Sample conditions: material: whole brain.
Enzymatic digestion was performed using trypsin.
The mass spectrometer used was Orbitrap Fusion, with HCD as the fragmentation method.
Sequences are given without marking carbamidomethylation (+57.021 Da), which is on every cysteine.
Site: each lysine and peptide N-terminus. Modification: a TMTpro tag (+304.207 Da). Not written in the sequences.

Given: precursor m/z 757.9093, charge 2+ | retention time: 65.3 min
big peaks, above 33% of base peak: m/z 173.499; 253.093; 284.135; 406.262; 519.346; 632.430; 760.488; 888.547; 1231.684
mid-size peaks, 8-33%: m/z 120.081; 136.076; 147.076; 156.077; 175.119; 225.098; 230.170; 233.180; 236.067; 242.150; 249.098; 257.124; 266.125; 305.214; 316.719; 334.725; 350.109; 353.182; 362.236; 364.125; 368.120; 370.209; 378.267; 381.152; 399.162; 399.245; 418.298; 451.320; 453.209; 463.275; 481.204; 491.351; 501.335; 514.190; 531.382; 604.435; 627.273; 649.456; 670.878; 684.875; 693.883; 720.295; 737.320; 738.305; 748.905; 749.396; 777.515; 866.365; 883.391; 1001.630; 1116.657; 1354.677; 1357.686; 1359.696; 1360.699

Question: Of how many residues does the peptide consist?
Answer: 10 residues.

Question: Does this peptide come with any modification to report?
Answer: No modification to report.

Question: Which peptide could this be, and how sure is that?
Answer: TLLQQLDDHQ
Confidence in the match: 0.99

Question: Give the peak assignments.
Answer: y1 = 147.076 | y2 = 284.135 | y3 = 399.162 | y4 = 514.190 | y5 = 627.273 | y7 = 883.391 | b1 = 406.262 | b2 = 519.346 | b3 = 632.430 | b4 = 760.488 | b5 = 888.547 | b6 = 1001.630 | b7 = 1116.657 | b8 = 1231.684 | b9^2 = 684.875 | y2-18 = 266.125 | y3-18 = 381.152 | y6-18 = 737.320 | y6-17 = 738.305 | y7-17 = 866.365 | b2-18 = 501.335 | a1 = 378.267 | a2 = 491.351 | a3 = 604.435 | prec-18^2 = 748.905 | prec-17^2 = 749.396 | int DH-28 = 225.098 | int LQ = 242.150 | int DH = 253.093 | int QQ = 257.124 | int DDH = 368.120 | int LQQ = 370.209 | int LDDH = 481.204 | cleaved tag = 305.214

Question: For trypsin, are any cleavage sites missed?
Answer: No.

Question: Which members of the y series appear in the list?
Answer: y1, y2, y3, y4, y5 and y7.

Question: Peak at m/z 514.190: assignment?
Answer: m/z 514.190 corresponds to y4, i.e. the last 4 residues (DDHQ), charge 1+.

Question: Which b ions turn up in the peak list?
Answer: b1, b2, b3, b4, b5, b6, b7, b8 and b9.